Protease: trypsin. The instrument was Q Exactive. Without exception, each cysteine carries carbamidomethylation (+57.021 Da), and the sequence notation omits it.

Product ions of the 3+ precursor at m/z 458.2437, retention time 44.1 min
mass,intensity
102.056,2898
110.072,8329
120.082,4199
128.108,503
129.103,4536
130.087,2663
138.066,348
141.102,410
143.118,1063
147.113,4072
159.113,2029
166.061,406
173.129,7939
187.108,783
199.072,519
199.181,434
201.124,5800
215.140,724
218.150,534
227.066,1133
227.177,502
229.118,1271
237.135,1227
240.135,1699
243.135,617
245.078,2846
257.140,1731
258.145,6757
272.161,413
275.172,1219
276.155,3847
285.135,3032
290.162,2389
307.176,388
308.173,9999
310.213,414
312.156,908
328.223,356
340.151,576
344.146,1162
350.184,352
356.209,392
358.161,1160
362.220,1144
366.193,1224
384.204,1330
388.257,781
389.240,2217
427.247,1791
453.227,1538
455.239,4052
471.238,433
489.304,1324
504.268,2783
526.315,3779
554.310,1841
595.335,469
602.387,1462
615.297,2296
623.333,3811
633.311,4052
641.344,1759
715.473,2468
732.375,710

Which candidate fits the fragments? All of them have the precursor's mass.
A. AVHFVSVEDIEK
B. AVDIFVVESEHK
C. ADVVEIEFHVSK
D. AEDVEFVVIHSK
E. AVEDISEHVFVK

A, that is, AVHFVSVEDIEK. The b and y ion matches total 10 for A, 1 for B, 1 for C, 1 for D and 2 for E.

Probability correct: 99%
Marked peaks:
* 102.056 = imm E
* 110.072 = imm H
* 120.082 = imm F
* 129.103 = y1-H2O
* 130.087 = y1-NH3
* 143.118 = a2
* 147.113 = y1
* 159.113 = int VS-CO
* 187.108 = int VS
* 215.140 = int IE-CO
* 227.066 = int ED-H2O
* 229.118 = int VE
* 237.135 = int VH
* 243.135 = int IE
* 245.078 = int ED
* 257.140 = int HF-CO
* 258.145 = y2-H2O
* 276.155 = y2
* 285.135 = int HF
* 290.162 = b3-H2O
* 308.173 = b3
* 340.151 = int EDI-H2O
* 344.146 = int VED
* 358.161 = int EDI
* 384.204 = int VHF
* 389.240 = y3
* 427.247 = a4
* 455.239 = b4
* 471.238 = int HFVS
* 504.268 = y4
* 526.315 = a5
* 554.310 = b5
* 615.297 = y5-H2O
* 623.333 = b6-H2O
* 633.311 = y5
* 641.344 = b6
* 732.375 = y6
Likely co-fragmented peptide: TVILTLGAK/2 at m/z 458.30, with b2 201.124, y2 218.150, y3 275.172, y4 388.257, y5 489.304, y6 602.387, y7 715.473